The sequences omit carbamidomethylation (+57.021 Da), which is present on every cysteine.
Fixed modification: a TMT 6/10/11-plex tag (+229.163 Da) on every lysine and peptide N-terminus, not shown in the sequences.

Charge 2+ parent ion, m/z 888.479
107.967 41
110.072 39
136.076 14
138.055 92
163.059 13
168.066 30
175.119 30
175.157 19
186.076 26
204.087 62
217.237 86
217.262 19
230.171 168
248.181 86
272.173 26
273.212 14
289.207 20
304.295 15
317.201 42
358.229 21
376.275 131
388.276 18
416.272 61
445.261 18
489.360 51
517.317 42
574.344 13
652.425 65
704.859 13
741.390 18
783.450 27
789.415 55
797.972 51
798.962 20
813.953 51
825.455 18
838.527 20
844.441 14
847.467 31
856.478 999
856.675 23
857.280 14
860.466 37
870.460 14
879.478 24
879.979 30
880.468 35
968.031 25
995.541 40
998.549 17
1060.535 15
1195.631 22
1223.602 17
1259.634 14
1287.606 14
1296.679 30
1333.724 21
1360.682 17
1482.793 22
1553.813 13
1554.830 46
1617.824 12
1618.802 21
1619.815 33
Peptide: SVTGGM(ox)CSVYLK - 0.99
Modifications: oxidation on M6
Elemental formula: C71[13C]8H132N16[15N]2O23S2
Theoretical neutral mass: 1774.9363 Da
Matched intensity: 59%
Cleavages seen: 9 of 11
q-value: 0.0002
From protein: Transcription elongation factor SPT5 (Supt5h, A0A8I5ZR84)
Protein positions: 1081-1092
Protein's organism: Rattus norvegicus
Fragment ions: 856.478 = parent-CH4SO++ | 230.171 = tag ion | 376.275 = y_1+ | 652.425 = y_3+ | 416.272 = b_2+ | 489.360 = y_2+ | 317.201 = b_1+ | 517.317 = b_3+ | 1296.679 = y_10-CH4SO+ | 879.979 = parent-H2O++ M+1 | 879.478 = parent-H2O++ | 1195.631 = y_9-CH4SO+ | 838.527 = y_5+ | 289.207 = a_1+ | 388.276 = a_2+ | 998.549 = y_6+ | 1223.602 = b_10-CH4SO+ | 1360.682 = y_10+ | 1060.535 = b_9-CH4SO+ | 1259.634 = y_9+ | 1287.606 = b_10+ | 136.076 = imm Y | 574.344 = b_4+

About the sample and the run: The sample comes from Rattus norvegicus. Recorded for this sample: material: adenohypophysis; multiplexed conditions: negative control and GnRH (gonadorelin) treated. The proteins were cleaved with trypsin. Instrument: Q Exactive HF (fragmentation by HCD).